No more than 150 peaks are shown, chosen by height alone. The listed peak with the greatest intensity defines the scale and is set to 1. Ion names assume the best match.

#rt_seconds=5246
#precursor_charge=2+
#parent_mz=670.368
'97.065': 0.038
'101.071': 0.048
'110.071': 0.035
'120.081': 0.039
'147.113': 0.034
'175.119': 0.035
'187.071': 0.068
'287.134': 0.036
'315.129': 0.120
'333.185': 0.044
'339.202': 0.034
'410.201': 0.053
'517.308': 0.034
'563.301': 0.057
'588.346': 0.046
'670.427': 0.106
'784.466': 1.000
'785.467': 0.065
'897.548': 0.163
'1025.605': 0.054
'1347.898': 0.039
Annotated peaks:
175.119 → y1
333.185 → y3
517.308 → y5
588.346 → y6
784.466 → y8
897.548 → y9
1025.605 → y10
315.129 → b4
101.071 → a2
287.134 → a4
187.071 → GE internal
339.202 → QLP internal
785.467 → y8 13C
Candidate sequences:
1. GAGEQLPVAALTGR: 0.99
PTMs: none; Elemental formula: C57H98N18O19; Calculated mass: 1338.7256 Da; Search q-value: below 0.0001

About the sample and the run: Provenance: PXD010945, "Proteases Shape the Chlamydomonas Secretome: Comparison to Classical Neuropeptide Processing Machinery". The sample under study is from Chlamydomonas reinhardtii. The sample: material: soluble secretome of mating gametes; extract: SDS-PAGE gel slice, tryptic digest. The proteins had been digested by trypsin. Data were collected on Orbitrap Fusion.